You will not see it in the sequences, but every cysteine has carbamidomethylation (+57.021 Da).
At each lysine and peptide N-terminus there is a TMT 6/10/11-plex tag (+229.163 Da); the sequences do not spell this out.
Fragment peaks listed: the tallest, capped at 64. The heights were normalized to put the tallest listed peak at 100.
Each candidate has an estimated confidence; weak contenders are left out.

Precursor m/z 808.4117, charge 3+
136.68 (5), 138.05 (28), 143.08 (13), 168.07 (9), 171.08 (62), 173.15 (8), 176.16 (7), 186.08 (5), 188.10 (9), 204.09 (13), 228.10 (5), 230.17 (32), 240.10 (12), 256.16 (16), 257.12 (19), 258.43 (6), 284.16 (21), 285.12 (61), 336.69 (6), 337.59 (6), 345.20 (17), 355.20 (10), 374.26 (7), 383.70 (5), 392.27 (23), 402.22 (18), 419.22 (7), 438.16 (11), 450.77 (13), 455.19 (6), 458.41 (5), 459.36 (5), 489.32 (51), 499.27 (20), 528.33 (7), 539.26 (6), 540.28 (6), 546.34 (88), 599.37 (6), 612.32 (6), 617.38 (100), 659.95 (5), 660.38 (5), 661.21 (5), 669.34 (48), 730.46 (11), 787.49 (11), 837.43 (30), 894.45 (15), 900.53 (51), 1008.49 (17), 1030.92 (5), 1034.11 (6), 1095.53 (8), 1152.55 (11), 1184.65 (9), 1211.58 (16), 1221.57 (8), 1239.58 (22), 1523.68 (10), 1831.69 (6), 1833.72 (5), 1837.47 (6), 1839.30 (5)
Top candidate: DGPP[Oxidation]GPAGNSGSP[Oxidation]GNP[Oxidation]GIAGP[Oxidation]K [0.75]
Precursor neutral mass: 2422.213 Da
Peak identities: 489.32 y2, 546.34 y3, 617.38 y4, 730.46 y5, 787.49 y6, 900.53 y7, 450.77 y7++, 1184.65 y10, 345.20 b1, 402.22 b2, 499.27 b3, 612.32 b4, 669.34 b5, 837.43 b7, 894.45 b8, 1008.49 b9, 1095.53 b10, 1152.55 b11, 1239.58 b12, 1523.68 b15, 528.33 y3-H2O, 599.37 y4-H2O, 1221.57 b12-H2O, 1211.58 a12, 143.08 int P[Oxidation]G-CO, 171.08 int P[Oxidation]G, 228.10 int NP[Oxidation], 284.16 int P[Oxidation]GI, 285.12 int P[Oxidation]GN, 355.20 int P[Oxidation]GIA, 455.19 int P[Oxidation]GNP[Oxidation]G, 230.17 whole tag

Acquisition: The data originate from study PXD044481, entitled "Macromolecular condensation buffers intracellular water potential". The sample derives from Mus musculus. The sample: material: primary lung fibroblasts; tmt channels: control, hypoosmotic, hyperosmotic, low temperature, high temperature (duplicates) mixed in one run. Digestion protease: trypsin. Instrument and fragmentation method: Q Exactive, HCD.